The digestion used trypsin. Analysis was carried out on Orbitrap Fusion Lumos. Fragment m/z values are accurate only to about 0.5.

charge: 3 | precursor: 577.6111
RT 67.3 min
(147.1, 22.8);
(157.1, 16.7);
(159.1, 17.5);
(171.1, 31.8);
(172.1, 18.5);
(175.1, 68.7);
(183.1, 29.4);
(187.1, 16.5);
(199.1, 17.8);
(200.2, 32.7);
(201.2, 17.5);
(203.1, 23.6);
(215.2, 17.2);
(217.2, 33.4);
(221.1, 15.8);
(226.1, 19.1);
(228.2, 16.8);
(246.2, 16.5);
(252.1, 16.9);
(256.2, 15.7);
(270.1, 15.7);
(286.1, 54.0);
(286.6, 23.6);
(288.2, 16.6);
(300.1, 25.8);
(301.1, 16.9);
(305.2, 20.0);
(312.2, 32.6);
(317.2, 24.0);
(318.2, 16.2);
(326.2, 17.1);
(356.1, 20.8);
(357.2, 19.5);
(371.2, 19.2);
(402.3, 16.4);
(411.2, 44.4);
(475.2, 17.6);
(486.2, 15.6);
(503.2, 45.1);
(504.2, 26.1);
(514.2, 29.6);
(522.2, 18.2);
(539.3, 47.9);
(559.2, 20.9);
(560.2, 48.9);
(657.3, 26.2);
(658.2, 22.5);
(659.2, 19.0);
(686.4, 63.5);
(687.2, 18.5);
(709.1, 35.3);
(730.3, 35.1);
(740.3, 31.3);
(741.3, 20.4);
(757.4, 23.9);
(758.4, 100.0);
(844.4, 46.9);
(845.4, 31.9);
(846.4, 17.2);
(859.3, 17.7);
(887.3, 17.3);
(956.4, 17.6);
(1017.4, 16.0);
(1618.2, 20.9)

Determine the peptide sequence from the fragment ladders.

The precursor, m/z 577.6111 with charge state 3+, has neutral mass 1729.811 Da.

Reading from the C-terminal end, the y series starts at water plus a proton (19.018):
y1 175.1: +156.1 = R
y2 312.2: +137.1 = H
y3 411.2: +99.0 = V
y4 539.3: +128.1 = K/Q
y5 686.4: +147.1 = F
y6 757.4: +71.0 = A
y7 844.4: +87.0 = S
Beyond the last y ion, up to the whole peptide (MH+): 886.4 = residues not identified by this step

The b-ion series, read from the N-terminus, with a start of 1.007 (one proton):
b2 317.2: +316.2 = a gap that fits C(+57.02) + R (order open)
b3 503.2: +186.0 = W
b5 657.3: +154.1 = a gap that fits G + P (order open)
b6 758.4: +101.1 = T
b7 887.3: +128.9 = E

Sequence with mass gaps: {316.2}W{154.1}TESAF(K/Q)VHR.

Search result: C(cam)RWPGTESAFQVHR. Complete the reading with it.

316.2 Da is C(cam)R, whose residues add up to 316.132.
154.1 Da is PG, whose residues add up to 154.074.
Peptide mass: 1729.811 Da (calculated).

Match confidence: 99%
Marked peaks: y1 (175.1), y2 (312.2), y3 (411.2), y4 (539.3), y4(2+) (270.1), y5 (686.4), y6 (757.4), y7 (844.4), b2 (317.2), b3 (503.2), b3(2+) (252.1), b5 (657.3), b6 (758.4), b7 (887.3), y4-NH3 (522.2), b2-NH3 (300.1), b3-NH3 (486.2), a3 (475.2), a6 (730.3), b6-H2O or y6-NH3 (740.3), b8-H2O or y8-NH3 (956.4), W immonium (159.1), y5 13C (687.2), y7 13C (845.4)